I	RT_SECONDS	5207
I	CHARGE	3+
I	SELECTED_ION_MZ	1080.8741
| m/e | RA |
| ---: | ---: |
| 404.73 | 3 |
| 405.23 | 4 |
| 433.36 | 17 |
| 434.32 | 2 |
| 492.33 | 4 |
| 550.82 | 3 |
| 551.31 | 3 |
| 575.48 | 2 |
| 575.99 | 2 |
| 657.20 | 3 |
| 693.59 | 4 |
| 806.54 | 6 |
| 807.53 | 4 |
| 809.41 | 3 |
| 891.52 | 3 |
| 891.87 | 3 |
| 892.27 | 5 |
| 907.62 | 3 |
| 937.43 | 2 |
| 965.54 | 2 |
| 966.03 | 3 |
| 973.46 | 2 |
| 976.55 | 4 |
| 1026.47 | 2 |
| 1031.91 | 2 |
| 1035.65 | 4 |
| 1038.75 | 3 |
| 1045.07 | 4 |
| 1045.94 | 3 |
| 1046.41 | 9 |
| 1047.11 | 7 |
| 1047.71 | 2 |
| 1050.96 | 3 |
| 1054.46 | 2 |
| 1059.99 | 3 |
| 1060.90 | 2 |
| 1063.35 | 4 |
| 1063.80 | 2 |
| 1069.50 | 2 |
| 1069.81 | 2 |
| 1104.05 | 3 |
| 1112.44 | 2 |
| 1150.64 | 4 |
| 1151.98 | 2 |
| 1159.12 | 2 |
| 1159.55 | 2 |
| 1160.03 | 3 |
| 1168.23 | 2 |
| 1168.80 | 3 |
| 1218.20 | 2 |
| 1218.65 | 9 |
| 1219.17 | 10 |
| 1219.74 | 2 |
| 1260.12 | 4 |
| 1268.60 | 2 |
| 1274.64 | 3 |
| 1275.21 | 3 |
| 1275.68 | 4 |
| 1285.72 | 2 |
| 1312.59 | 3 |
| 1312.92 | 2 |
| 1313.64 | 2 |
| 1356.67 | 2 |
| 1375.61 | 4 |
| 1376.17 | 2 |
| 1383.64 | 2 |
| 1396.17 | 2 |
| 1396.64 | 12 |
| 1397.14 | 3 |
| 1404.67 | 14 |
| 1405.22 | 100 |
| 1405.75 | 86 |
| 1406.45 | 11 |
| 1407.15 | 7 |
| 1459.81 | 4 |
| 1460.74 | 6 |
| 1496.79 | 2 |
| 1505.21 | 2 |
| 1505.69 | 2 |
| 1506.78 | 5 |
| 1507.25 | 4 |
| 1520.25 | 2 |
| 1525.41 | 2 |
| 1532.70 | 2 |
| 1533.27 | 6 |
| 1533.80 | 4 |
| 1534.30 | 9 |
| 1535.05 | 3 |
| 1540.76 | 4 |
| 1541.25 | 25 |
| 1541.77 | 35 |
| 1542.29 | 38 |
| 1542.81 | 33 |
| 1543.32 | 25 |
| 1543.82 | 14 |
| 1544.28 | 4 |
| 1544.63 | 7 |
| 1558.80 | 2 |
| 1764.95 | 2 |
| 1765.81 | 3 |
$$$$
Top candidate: [TMTpro]-QPYITQNYFPVGTVVEYEC[Carbamidomethyl]RPGYR - strong, 90%
Formula: C142[13C]7H219N35[15N]2O42S; Precursor mass error: -0.9 ppm; Share of listed intensity explained: 13%; Bonds covered: 10 of 23; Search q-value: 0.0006; Protein match: Complement decay-accelerating factor (CD55, P08174)
Fragment matches:
- y4, 492.33
- y7, 937.43
- y15++, 891.52
- y17++, 1046.41
- y21++, 1274.64
- y23++, 1404.67
- b1, 433.36
- b4, 806.54
- b6, 1035.65
- b8, 1312.59
- b9, 1459.81
- b23++, 1533.80
- y23-NH3++, 1396.64
- b1 13C, 434.32
- b4 13C, 807.53

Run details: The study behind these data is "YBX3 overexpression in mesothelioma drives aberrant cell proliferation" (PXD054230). The specimen is from Homo sapiens. The study examines changes in RNA-binding proteins in malignant pleural mesothelioma using orthogonal organic phase separation (OOPS). Interfaces (RNA-bound proteins) and inputs (total proteome) of three patient-derived mesothelioma cell lines and healthy primary control cells grown under standard conditions were TMT-multiplexed and analysed, with each deposited result covering all cell lines. Experimental condition: material: cultured cells; extract: OOPS interface (RNA-bound proteins); mixed conditions: mesothelioma patient-derived cell lines 7T, 8T, 13T and healthy primary control cells. Proteins were digested with trypsin. Fragmentation was carried out by CID, with Orbitrap Fusion Lumos as the instrument. Expect fragment mass errors of up to 0.5 m/z.